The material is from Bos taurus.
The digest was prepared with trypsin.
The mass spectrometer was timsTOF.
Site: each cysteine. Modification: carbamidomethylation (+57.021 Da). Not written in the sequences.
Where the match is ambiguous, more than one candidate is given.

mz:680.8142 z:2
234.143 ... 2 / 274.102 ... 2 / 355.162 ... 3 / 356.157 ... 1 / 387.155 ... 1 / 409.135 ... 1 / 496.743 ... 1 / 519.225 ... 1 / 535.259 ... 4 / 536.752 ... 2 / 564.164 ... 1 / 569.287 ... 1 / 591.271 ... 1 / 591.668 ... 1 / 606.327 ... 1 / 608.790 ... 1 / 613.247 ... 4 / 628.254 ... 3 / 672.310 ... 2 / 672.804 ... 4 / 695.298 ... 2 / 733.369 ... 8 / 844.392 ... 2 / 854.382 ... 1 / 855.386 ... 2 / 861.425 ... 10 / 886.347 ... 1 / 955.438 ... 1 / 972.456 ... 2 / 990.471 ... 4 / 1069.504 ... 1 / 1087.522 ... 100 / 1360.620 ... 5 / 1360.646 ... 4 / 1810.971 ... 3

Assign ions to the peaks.
* 234.143 = y2
* 733.369 = y6
* 861.425 = y7
* 990.471 = y8
* 1087.522 = y9
* 608.790 = y10^2+
* 274.102 = b3
* 628.254 = b6
* 886.347 = b8
* 844.392 = y7-NH3
* 972.456 = y8-H2O
* 1069.504 = y9-H2O
* 535.259 = y9-H2O^2+
* 1360.620 = p
* 355.162 = int. PEQ
* 613.247 = int. PEQEE

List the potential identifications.
SGEPEQEEQLSK (0.99)

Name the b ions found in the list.
b3, b6 and b8.

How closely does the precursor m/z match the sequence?
theoretical_mz=680.8150; error=-1.1 ppm.